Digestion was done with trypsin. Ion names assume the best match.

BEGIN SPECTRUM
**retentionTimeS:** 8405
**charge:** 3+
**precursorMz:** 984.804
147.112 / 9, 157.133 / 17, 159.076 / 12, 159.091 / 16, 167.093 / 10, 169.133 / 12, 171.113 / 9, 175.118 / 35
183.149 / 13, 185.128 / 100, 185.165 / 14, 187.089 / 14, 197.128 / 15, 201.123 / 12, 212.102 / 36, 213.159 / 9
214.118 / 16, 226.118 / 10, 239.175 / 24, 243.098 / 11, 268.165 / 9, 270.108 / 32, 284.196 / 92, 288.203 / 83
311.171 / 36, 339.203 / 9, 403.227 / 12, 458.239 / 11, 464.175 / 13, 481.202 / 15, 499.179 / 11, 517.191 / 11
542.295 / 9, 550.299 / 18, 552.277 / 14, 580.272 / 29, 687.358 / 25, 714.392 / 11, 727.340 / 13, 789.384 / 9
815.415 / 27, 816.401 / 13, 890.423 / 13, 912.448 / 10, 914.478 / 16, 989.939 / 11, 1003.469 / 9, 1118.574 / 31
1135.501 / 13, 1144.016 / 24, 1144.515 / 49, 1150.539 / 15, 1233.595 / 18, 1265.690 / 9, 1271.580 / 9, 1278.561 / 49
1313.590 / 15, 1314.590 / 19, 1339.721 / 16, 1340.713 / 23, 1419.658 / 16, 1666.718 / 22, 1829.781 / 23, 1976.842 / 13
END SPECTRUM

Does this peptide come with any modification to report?
Yep: carbamidomethylation on C14.

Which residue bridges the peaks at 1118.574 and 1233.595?
The difference is 115.021, which corresponds to aspartate (D), residue mass 115.027.

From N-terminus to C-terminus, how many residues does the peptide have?
Length: 26 residues.

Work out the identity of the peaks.
175.118 y1
288.203 y2
403.227 y3
550.299 y4
687.358 y5
815.415 y6
914.478 y7
1118.574 y9
1233.595 y10
1419.658 y12
1666.718 y14
1829.781 y15
1976.842 y16
1144.016 y19++
1278.561 y22++
185.128 b2
284.196 b3
1135.501 y19-NH3++
157.133 a2
171.113 internal AV
185.165 internal VL-CO
212.102 internal PN
213.159 internal VL
214.118 internal NV
268.165 internal LPG
270.108 internal PGD
311.171 internal PNV
458.239 internal PNVF
481.202 internal PGDPN
580.272 internal PGDPNV
1144.515 y19++ M+1

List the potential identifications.
LAVLPGDPNVFYSC(+57.02)GEDGFVQHFDIR, probability 99%

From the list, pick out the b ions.
b2 and b3.

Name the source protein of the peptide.
Transducin/WD40 repeat-like superfamily protein (At3g45620, F4J6P6), residues 184 to 209 (other genes whose proteins hold it: 4).

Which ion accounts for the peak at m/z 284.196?
The ion b3 gives the peak at m/z 284.196; it corresponds to the first 3 residues (LAV), charge 1+.

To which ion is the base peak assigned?
m/z 185.128 corresponds to b2, i.e. the first 2 residues (LA), charge 1+.